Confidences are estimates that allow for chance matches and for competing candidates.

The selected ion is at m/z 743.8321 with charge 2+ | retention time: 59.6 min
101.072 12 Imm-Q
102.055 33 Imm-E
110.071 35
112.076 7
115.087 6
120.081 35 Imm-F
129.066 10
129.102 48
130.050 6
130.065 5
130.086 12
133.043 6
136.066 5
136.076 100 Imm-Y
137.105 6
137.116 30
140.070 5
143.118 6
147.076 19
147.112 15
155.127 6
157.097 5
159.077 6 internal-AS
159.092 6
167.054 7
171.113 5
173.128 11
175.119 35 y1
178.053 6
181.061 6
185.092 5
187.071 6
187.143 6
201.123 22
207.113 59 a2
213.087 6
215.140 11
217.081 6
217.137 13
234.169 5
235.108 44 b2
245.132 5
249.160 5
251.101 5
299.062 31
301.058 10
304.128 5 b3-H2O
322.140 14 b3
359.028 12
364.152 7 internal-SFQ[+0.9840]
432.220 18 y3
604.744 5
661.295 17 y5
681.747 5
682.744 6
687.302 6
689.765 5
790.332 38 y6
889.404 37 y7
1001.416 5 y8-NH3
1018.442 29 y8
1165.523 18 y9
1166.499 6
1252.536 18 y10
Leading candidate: YASFQ[+0.9840]VENDQER (99%)
Molecular formula: C63H91N17O25
Calculated monoisotopic mass: 1485.6372 Da
Precursor error: +8.4 ppm
Bond coverage: 8 of 11
Protein: Protein transport protein Sec24C (SEC24C, P53992)
Order not shown by the fragments: Y1-A2, N8-D9, Q10-E11

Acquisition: Sampled organism(s): Homo sapiens. Sample conditions: material: breast tumour tissue (FFPE) spiked with super-SILAC mix. For digestion, trypsin was used. The fragmentation method was HCD.